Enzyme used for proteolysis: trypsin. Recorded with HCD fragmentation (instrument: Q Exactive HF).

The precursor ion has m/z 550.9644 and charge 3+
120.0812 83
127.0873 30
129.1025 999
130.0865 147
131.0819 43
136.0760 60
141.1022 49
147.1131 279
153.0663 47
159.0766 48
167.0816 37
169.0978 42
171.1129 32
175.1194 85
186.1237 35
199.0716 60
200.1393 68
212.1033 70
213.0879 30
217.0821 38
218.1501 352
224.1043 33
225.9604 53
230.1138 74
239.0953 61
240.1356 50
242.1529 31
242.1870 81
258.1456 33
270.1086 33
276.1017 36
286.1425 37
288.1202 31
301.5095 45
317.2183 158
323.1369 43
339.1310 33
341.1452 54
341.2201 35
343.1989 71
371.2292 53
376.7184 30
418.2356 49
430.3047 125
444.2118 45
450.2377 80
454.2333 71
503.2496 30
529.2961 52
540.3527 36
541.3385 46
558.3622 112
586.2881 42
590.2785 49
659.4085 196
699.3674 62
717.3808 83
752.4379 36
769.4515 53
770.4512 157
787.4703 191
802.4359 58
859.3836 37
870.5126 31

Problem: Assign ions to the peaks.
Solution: y1-H2O (129.1025) | y1-NH3 (130.0865) | int(SA-CO) (131.0819) | y1 (147.1131) | int(SA) (159.0766) | int(VA) (171.1129) | int(ES-H2O) (199.0716) | y2-H2O (200.1393) | int(QT-H2O) (212.1033) | int(ES) (217.0821) | y2 (218.1501) | int(QT) (230.1138) | int(KE-H2O) (240.1356) | b2 (242.1870) | int(KE) (258.1456) | int(ESA-H2O) (270.1086) | int(M(+15.99)Q) (276.1017) | int(ESA) (288.1202) | y3 (317.2183) | int(QLV) (341.2201) | int(TQL) (343.1989) | b3 (371.2292) | y4 (430.3047) | b5 (529.2961) | y5-NH3 (541.3385) | y5 (558.3622) | y6 (659.4085) | b7-H2O (699.3674) | b7 (717.3808) | y7-H2O (769.4515) | y7-NH3 (770.4512) | y7 (787.4703)

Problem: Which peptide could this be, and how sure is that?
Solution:
#1 IKESASTM(+15.99)QTQLVAK: almost certain, 99%